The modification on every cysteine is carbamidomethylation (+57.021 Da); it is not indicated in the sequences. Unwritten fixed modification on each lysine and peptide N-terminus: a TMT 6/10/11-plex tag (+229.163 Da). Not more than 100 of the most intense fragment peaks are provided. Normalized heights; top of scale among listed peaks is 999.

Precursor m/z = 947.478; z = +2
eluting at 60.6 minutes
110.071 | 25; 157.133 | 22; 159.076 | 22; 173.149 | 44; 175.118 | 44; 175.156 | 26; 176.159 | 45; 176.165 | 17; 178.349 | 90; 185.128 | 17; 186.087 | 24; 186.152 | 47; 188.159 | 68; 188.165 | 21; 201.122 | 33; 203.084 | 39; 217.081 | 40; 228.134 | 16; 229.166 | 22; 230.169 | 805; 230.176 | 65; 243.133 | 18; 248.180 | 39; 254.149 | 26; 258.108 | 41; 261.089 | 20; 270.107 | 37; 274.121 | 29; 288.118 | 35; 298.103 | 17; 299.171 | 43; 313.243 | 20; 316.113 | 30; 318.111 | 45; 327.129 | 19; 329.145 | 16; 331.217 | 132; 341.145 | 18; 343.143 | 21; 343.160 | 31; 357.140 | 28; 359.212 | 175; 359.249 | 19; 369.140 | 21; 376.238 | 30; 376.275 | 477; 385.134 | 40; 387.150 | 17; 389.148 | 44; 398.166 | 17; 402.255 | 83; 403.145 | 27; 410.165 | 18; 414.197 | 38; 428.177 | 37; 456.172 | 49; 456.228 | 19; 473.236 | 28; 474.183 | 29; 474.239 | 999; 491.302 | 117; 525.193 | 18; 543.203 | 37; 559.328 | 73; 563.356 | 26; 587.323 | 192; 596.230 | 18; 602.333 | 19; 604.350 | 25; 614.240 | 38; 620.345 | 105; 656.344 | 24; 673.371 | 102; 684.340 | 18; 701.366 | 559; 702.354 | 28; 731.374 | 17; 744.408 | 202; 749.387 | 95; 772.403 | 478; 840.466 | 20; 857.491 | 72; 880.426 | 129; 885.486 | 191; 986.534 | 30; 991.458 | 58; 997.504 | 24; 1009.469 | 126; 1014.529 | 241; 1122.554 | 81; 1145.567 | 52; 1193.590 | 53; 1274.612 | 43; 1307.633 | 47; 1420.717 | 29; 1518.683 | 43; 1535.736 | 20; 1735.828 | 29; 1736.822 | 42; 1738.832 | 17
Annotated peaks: y1 at 376.275, y2 at 491.302, y3 at 620.345, y4 at 749.387, y5 at 880.426, y6 at 1009.469, y7 at 1122.554, y8 at 1193.590, y9 at 1307.633, y10 at 1420.717, y11 at 1535.736, b1 at 359.212, b2 at 474.239, b3 at 587.323, b4 at 701.366, b5 at 772.403, b6 at 885.486, b7 at 1014.529, b8 at 1145.567, b9 at 1274.612, b11 at 1518.683, y1-NH3 at 359.249, y3-H2O at 602.333, y4-H2O at 731.374, y6-H2O at 991.458, y10-NH3++ at 702.354, b2-H2O at 456.228, b4-NH3 at 684.340, b7-NH3 at 997.504, a1 at 331.217, a3 at 559.328, a4 at 673.371, a5 at 744.408, a6 at 857.491, a7 at 986.534, AI-CO internal at 157.133, AI internal at 185.128, NA internal at 186.087, IN internal at 228.134, IE internal at 243.133, EM internal at 261.089, INA internal at 299.171, DIN internal at 343.160, DINA internal at 414.197, intact tag at 230.169
ID: EDINAIEMEEDK, probability 0.99
Mods: only the fixed ones
Chemical formula: C74[13C]8H134N16[15N]2O30S
Calculated monoisotopic mass: 1892.9443 Da
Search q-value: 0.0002
Order not fixed by the main ion series: none

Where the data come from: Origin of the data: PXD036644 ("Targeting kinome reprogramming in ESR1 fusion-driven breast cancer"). The study covers Homo sapiens and Mus musculus. Proteolytic enzyme: trypsin. Acquisition: HCD on LTQ Orbitrap.